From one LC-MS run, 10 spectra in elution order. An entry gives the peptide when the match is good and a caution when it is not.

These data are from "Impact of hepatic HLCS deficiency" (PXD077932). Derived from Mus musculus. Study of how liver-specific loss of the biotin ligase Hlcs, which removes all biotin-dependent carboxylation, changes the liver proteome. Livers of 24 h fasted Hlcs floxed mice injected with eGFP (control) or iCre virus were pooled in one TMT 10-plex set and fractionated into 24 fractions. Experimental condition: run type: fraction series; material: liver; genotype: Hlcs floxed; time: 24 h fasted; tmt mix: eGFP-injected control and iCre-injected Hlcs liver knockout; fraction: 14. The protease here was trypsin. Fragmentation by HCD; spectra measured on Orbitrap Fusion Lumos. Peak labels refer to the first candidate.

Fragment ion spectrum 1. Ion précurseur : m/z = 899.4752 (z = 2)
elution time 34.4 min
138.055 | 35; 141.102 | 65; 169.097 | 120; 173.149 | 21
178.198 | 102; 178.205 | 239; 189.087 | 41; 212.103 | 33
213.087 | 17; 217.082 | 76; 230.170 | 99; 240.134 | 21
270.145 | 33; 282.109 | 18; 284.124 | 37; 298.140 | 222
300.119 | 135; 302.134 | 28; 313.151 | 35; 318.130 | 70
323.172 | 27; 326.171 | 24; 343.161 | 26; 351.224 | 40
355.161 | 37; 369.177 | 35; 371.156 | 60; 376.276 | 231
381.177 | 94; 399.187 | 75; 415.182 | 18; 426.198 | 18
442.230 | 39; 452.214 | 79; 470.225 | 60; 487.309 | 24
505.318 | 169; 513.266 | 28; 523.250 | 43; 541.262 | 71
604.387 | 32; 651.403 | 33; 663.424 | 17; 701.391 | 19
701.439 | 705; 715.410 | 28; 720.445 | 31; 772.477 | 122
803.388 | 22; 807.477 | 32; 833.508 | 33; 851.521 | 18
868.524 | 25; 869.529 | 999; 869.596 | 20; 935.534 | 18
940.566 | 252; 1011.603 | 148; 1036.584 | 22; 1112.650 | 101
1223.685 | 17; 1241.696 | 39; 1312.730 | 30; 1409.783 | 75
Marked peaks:
376.28,y1
505.32,y2
604.39,y3
701.44,y4
772.48,y5
869.53,y6
940.57,y7
1011.60,y8
1112.65,y9
1241.70,y10
1312.73,y11
1409.78,y12
217.08,b2
318.13,b3
487.31,y2-H2O
851.52,y6-H2O
1223.69,y10-H2O
300.12,b3-H2O
371.16,b4-H2O
189.09,a2
141.10,int AP-CO
169.10,int AP
240.13,int APA
270.15,int TAP
284.12,int ETA-H2O
298.14,int PAE
302.13,int ETA
326.17,int PVE
369.18,int APAE
399.19,int ETAP
470.23,int PAETA
541.26,int PAETAA
230.17,intact tag
Candidates, best first:
1. SETAPAETAAPAPVEK[TMT6plex], probability 0.99
PTMs: a TMT 6/10/11-plex tag on K16
Monoisotopic mass: 1796.9359 Da
Order not shown by the fragments: S1-E2

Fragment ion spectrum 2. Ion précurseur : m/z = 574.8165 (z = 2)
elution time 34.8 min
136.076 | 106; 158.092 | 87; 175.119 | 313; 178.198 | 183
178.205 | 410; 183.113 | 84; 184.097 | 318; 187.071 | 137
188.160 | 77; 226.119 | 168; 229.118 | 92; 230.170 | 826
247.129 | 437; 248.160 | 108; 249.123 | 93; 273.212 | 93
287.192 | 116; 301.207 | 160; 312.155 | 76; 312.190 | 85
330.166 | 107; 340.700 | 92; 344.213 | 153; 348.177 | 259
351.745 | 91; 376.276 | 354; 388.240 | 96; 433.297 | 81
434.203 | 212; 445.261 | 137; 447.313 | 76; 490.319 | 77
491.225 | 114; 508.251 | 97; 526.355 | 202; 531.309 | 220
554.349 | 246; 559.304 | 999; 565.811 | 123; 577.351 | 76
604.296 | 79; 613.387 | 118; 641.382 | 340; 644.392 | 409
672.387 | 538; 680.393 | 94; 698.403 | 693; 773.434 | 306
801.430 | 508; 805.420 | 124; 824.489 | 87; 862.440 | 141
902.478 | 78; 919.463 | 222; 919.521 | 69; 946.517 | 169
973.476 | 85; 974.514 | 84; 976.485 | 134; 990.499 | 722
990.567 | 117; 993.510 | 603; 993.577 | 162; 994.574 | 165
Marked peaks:
175.12,y1
508.25,y4
805.42,y7
862.44,y8
287.19,b1
344.21,b2
554.35,b4
641.38,b5
698.40,b6
974.51,b8
158.09,y1-NH3
434.20,y3-NH3
491.23,y4-NH3
680.39,b6-H2O
526.36,a4
613.39,a5
946.52,a8
565.81,precursor-H2O(2+)
136.08,imm(Y)
230.17,intact tag
Candidates, best first:
1. [TMT6plex]-GGPLSGP[Oxidation]YR, probability 0.75
2. something unlisted, probability 0.25

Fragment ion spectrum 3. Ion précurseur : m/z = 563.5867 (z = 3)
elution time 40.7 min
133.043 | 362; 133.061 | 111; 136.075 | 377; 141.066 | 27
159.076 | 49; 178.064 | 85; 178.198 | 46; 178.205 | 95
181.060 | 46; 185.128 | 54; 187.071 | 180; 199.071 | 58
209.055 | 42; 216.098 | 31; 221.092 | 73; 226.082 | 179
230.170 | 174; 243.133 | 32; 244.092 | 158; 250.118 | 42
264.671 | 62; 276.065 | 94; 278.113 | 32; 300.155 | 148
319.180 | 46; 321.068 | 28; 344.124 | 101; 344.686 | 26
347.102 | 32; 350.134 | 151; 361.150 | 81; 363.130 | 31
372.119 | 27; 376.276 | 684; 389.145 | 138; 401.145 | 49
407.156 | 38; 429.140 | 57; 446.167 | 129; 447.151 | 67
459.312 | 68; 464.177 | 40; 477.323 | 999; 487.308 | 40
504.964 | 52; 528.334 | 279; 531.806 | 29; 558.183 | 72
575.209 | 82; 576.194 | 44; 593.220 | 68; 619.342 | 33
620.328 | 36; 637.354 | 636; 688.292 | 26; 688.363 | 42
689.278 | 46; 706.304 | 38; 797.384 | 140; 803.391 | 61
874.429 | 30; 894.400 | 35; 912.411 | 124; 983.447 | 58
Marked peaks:
376.28,y1
477.32,y2
637.35,y3
319.18,y3(2+)
797.38,y4
912.41,y5
983.45,y6
244.09,b2
407.16,b3
464.18,b4
593.22,b5
706.30,b6
459.31,y2-H2O
619.34,y3-H2O
620.33,y3-NH3
894.40,y5-H2O
226.08,b2-H2O
389.15,b3-H2O
446.17,b4-H2O
447.15,b4-NH3
575.21,b5-H2O
576.19,b5-NH3
688.29,b6-H2O
689.28,b6-NH3
216.10,a2
159.08,int GE-CO
185.13,int LA
187.07,int GE
221.09,int YG
243.13,int EL
250.12,int NY-CO
276.07,int DC[Carbamidomethyl]
278.11,int NY
300.16,int GEL
321.07,int C[Carbamidomethyl]C[Carbamidomethyl]
347.10,int ADC[Carbamidomethyl]
350.13,int YGE
133.04,imm(C(cam))
136.08,imm(Y)
230.17,intact tag
Candidates, best first:
1. ENYGELADC[Carbamidomethyl]C[Carbamidomethyl]TK[TMT6plex], probability 0.99
PTMs: carbamidomethylation on C9, carbamidomethylation on C10 and a TMT 6/10/11-plex tag on K12
Monoisotopic mass: 1687.7385 Da
Source protein: Albumin (Alb, P07724)
Residues: 106-117
Order not shown by the fragments: E1-N2

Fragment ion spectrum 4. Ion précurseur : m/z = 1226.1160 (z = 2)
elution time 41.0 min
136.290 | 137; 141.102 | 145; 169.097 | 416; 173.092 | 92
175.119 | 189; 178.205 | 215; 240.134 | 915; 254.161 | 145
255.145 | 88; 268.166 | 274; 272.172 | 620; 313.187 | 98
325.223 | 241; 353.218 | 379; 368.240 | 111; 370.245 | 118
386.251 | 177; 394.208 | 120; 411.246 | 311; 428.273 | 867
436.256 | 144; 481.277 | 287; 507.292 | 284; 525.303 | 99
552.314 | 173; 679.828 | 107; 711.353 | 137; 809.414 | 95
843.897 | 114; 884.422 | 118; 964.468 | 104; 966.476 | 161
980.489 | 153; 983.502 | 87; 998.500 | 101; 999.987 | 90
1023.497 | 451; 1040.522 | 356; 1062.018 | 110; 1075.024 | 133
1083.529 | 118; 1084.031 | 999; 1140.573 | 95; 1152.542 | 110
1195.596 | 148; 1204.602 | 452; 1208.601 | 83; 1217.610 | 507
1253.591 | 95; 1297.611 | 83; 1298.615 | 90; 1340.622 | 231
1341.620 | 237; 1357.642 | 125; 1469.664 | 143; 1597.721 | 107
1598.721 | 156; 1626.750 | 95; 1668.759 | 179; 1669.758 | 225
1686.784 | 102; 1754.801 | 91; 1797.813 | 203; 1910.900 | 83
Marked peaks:
175.12,y1
272.17,y2
428.27,y3
983.50,y9
1040.52,y10
1357.64,y13
1083.53,y21(2+)
173.09,b2
525.30,b6
254.16,y2-H2O
255.15,y2-NH3
411.25,y3-NH3
711.35,y6-NH3
966.48,y9-NH3
1023.50,y10-NH3
1152.54,y11-NH3
1253.59,y12-NH3
1340.62,y13-NH3
1469.66,y14-NH3
1597.72,y15-NH3
1668.76,y16-NH3
1075.02,y21-NH3(2+)
268.17,b3-H2O
436.26,b5-H2O
507.29,b6-H2O
1217.61,precursor-NH3(2+)
141.10,int PA-CO
169.10,int PA
240.13,int PAA
313.19,int ALQ
353.22,int IPAA
481.28,int PAALQ
552.31,int PAALQA
1341.62,y13-NH3 13C
1598.72,y15-NH3 13C
1669.76,y16-NH3 13C
Candidates, best first:
1. ATIPAALQAQESTEGPGTGQDRPR, probability 0.90
PTMs: none
Monoisotopic mass: 2450.2150 Da
Source protein: Sterol 26-hydroxylase, mitochondrial (Cyp27a1, Q9DBG1)
Residues: 32-55
Order not shown by the fragments: A1-T2, P4-A6, L7-E11, S12-E14, P16-D21

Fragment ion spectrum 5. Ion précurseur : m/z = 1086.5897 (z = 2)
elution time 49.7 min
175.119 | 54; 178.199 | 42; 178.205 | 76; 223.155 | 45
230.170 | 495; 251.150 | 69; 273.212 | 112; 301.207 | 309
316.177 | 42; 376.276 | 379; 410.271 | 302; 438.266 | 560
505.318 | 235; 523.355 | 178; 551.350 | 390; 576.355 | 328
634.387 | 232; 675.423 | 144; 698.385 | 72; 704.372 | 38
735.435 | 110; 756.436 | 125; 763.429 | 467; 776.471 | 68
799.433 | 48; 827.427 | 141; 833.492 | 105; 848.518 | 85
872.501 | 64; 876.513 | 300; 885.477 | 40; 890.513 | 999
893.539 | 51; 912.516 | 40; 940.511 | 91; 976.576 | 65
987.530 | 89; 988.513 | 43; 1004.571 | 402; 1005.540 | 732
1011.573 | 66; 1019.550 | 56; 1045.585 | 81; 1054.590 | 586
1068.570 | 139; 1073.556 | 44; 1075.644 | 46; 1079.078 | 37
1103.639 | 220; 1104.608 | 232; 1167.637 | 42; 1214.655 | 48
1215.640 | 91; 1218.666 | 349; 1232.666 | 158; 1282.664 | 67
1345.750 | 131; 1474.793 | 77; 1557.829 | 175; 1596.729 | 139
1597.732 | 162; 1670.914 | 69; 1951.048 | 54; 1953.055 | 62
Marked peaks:
376.28,y1
505.32,y2
576.36,y3
675.42,y4
776.47,y5
833.49,y6
890.51,y7
1005.54,y8
1104.61,y9
1232.67,y10
1345.75,y11
1474.79,y12
301.21,b1
438.27,b2
551.35,b3
698.39,b4
827.43,b5
940.51,b6
1068.57,b7
1167.64,b8
1282.66,b9
872.50,y7-H2O
987.53,y8-H2O
988.51,y8-NH3
1214.66,y10-H2O
1215.64,y10-NH3
1557.83,y13-CH4SO
1670.91,y14-CH4SO
634.39,b4-CH4SO
763.43,b5-CH4SO
876.51,b6-CH4SO
1004.57,b7-CH4SO
1103.64,b8-CH4SO
1218.67,b9-CH4SO
273.21,a1
410.27,a2
523.36,a3
799.43,a5
912.52,a6
1054.59,precursor-CH4SO(2+)
223.16,int HL-CO
251.15,int HL
230.17,intact tag
Candidates, best first:
1. [TMT6plex]-AHLM[Oxidation]EIQVN[Deamidated]GGTVAEK[TMT6plex], probability 0.99
PTMs: a TMT 6/10/11-plex tag on the N-terminus, oxidation on M4, deamidation on N9 and a TMT 6/10/11-plex tag on K16
Monoisotopic mass: 2171.1662 Da
Source protein: Large ribosomal subunit protein uL3 (Rpl3, P27659)
Residues: 178-193
Order not shown by the fragments: none

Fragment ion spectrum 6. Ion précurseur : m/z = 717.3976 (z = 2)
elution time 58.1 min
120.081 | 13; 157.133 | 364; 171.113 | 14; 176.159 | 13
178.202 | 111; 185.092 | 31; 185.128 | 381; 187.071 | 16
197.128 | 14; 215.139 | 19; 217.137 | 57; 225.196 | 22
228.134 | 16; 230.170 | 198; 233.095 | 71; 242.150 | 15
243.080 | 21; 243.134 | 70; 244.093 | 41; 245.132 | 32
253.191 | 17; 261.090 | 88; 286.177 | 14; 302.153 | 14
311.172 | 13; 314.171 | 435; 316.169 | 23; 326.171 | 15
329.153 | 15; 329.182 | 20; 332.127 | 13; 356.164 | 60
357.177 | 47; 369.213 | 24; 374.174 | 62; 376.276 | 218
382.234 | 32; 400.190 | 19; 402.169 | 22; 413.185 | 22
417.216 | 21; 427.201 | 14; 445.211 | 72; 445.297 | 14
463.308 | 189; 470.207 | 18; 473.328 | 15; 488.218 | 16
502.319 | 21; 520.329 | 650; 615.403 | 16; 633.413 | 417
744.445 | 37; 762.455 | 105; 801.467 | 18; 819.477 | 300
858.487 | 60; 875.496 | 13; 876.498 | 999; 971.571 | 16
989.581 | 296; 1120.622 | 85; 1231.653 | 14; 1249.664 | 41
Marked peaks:
376.28,y1
463.31,y2
520.33,y3
633.41,y4
762.46,y5
819.48,y6
876.50,y7
989.58,y8
1120.62,y9
1249.66,y10
185.13,b2
314.17,b3
445.21,b4
445.30,y2-H2O
502.32,y3-H2O
615.40,y4-H2O
744.45,y5-H2O
801.47,y6-H2O
858.49,y7-H2O
971.57,y8-H2O
1231.65,y10-H2O
427.20,b4-H2O
157.13,a2
286.18,a3
417.22,a4
171.11,int LG
187.07,int GE
215.14,int IE-CO
217.14,int ML-CO
228.13,int LGG
233.10,int EM-CO
243.08,int EM-H2O
243.13,int IE
244.09,int GGE
245.13,int ML
261.09,int EM
302.15,int MLG
356.16,int IEM-H2O
357.18,int LGGE
374.17,int IEM
230.17,intact tag
Candidates, best first:
1. AIEMLGGELGSK[TMT6plex], probability 0.99
PTMs: a TMT 6/10/11-plex tag on K12
Monoisotopic mass: 1432.7799 Da
Source protein: Fumarate hydratase, mitochondrial (Fh, P97807)
Residues: 158-169
Order not shown by the fragments: A1-I2

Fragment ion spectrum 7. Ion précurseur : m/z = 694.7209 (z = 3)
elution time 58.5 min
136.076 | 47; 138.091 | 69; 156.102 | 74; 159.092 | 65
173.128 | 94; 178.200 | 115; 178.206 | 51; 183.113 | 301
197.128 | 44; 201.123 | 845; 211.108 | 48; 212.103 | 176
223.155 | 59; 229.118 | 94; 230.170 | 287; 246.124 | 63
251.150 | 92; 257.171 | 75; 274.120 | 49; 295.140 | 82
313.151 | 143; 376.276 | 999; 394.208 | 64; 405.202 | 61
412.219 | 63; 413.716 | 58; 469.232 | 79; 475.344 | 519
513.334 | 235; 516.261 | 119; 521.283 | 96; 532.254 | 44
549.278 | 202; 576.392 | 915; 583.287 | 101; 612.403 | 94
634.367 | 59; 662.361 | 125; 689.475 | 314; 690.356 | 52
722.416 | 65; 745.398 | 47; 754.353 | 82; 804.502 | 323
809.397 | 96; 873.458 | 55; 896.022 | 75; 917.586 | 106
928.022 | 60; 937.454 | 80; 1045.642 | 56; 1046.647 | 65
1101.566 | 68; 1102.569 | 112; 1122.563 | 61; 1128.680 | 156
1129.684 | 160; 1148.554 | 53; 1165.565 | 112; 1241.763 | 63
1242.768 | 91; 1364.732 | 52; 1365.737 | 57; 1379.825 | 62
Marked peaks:
376.28,y1
475.34,y2
576.39,y3
689.48,y4
804.50,y5
917.59,y6
1045.64,y7
229.12,b2
1165.57,b10
583.29,b10(2+)
1128.68,y8-CH4SO
1241.76,y9-CH4SO
211.11,b2-H2O
1101.57,b10-CH4SO
201.12,a2
197.13,int VP
212.10,int PN
223.16,int HL-CO
251.15,int HL
295.14,int PNT-H2O
313.15,int PNT
412.22,int VPNT
549.28,int PNTVH
662.36,int PNTVHL
230.17,intact tag
1046.65,y7 13C
1129.68,y8-CH4SO 13C
1242.77,y9-CH4SO 13C
Candidates, best first:
1. EVPNTVHLM[Oxidation]QLDITVK[TMT6plex], probability 0.95
PTMs: oxidation on M9 and a TMT 6/10/11-plex tag on K16
Monoisotopic mass: 2081.1394 Da
Source protein: NADH dehydrogenase [ubiquinone] 1 alpha subcomplex subunit 6 (Ndufa6, Q9CQZ5)
Residues: 45-60
Order not shown by the fragments: E1-V2, P3-M9

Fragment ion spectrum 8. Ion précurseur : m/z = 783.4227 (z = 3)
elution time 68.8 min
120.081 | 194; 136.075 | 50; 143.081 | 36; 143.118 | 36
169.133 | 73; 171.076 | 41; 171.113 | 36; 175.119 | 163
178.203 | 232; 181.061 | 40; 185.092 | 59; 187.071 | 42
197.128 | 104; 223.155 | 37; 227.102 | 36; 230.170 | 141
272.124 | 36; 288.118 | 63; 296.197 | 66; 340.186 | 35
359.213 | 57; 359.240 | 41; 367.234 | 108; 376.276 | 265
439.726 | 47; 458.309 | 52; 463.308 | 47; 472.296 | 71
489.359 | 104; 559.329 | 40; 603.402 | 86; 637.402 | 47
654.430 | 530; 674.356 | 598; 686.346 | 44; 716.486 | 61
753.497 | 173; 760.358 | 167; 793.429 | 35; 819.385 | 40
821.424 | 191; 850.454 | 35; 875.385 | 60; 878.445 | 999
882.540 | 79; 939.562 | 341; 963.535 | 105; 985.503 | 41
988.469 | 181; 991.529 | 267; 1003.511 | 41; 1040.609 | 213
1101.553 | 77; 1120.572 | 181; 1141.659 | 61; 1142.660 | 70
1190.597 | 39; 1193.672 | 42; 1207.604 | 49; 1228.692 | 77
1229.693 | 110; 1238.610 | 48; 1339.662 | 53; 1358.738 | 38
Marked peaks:
175.12,y1
359.24,y3
458.31,y4
654.43,y6
753.50,y7
882.54,y8
939.56,y9
1040.61,y10
1141.66,y11
1228.69,y12
359.21,b1
472.30,b2
559.33,b3
674.36,b4
821.42,b5
878.45,b6
991.53,b7
1120.57,b8
1207.60,b9
637.40,y6-NH3
793.43,a5
850.45,a6
963.54,a7
143.12,int GL-CO
169.13,int VP-CO
171.11,int GL
187.07,int GE
197.13,int VP
288.12,int TGE
296.20,int VPV
367.23,int PVVA
120.08,imm(F)
230.17,intact tag
1142.66,y11 13C
1229.69,y12 13C
Candidates, best first:
1. [TMT6plex]-ELSDFGLESTTGEVPVVAIR, probability 0.99
PTMs: a TMT 6/10/11-plex tag on the N-terminus
Monoisotopic mass: 2347.2474 Da
Source protein: Protein disulfide-isomerase A3 (Pdia3, P27773)
Residues: 310-329
Order not shown by the fragments: P15-V16, A18-I19

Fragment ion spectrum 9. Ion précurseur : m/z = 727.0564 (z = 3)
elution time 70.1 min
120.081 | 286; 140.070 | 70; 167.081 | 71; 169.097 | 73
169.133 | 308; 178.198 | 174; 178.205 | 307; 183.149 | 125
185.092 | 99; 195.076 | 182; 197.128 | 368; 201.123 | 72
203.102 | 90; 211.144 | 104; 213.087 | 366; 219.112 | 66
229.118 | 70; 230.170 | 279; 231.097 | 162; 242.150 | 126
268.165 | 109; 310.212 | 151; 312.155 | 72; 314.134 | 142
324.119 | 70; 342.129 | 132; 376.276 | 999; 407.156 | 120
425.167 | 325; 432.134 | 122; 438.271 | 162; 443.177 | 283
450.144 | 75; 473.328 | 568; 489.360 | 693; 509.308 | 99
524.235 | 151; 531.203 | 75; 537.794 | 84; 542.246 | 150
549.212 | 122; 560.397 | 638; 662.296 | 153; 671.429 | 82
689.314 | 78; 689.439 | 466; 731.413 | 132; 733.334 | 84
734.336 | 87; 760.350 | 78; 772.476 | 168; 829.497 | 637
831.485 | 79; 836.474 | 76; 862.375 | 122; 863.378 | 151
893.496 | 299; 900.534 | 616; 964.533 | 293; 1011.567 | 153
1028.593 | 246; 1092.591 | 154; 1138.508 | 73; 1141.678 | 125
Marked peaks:
376.28,y1
489.36,y2
560.40,y3
689.44,y4
836.47,y5
893.50,y6
964.53,y7
1092.59,y8
231.10,b2
671.43,y4-H2O
772.48,y5-CH4SO
829.50,y6-CH4SO
900.53,y7-CH4SO
1028.59,y8-CH4SO
537.79,y8-H2O(2+)
1141.68,y9-CH4SO
213.09,b2-H2O
342.13,b3-H2O
443.18,b4-H2O
542.25,b5-H2O
689.31,b6-H2O
760.35,b7-H2O
203.10,a2
169.10,int AP
169.13,int PV-CO
197.13,int PV
201.12,int TV
219.11,int FA
242.15,int IQ
268.17,int APV
310.21,int PVI
438.27,int PVIQ
509.31,int PVIQA
120.08,imm(F)
230.17,intact tag
Candidates, best first:
1. ETETVFAPVIQAGM[Oxidation]EALK[TMT6plex], probability 0.99
PTMs: oxidation on M14 and a TMT 6/10/11-plex tag on K18
Monoisotopic mass: 2178.1445 Da
Source protein: SEC24 homolog C, COPII coat complex component (Sec24c, G3X972)
Residues: 616-633
Order not shown by the fragments: E1-T2, E3-I10

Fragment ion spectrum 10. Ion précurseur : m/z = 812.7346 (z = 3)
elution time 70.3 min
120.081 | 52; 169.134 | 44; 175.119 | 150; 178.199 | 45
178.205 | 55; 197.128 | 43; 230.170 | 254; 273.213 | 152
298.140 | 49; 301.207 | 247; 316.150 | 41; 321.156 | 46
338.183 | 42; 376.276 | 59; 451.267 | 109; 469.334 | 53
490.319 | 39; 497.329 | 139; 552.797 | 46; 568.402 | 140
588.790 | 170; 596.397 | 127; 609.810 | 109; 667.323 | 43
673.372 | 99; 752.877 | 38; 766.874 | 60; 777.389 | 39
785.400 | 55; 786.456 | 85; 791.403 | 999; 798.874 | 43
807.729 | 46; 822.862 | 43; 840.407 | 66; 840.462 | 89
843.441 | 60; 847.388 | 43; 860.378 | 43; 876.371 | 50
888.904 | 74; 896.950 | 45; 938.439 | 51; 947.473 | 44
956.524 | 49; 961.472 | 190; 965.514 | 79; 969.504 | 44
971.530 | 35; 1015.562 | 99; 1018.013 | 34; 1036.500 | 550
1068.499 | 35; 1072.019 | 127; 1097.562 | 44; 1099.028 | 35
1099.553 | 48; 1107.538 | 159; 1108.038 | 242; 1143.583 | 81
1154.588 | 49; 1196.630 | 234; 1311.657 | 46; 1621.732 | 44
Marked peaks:
175.12,y1
338.18,y2
451.27,y3
840.46,y6
969.50,y7
1097.56,y8
1196.63,y9
1311.66,y10
847.39,y14(2+)
1068.50,y18(2+)
301.21,b1
497.33,b3
596.40,b4
321.16,y2-NH3
1036.50,y18-CH4SO(2+)
1107.54,b9-H2O
273.21,a1
469.33,a3
568.40,a4
791.40,precursor-CH4SO(3+)
120.08,imm(F)
230.17,intact tag
Candidates, best first:
1. [TMT6plex]-APVVM[Oxidation]GSSEDVQEFLEIYR and a sodium ion in place of a proton (+21.982 Da), position not fixed by the fragments, probability 0.90
Source protein: Fructose-1,6-bisphosphatase 1 (Fbp1, Q9QXD6)
Residues: 315-333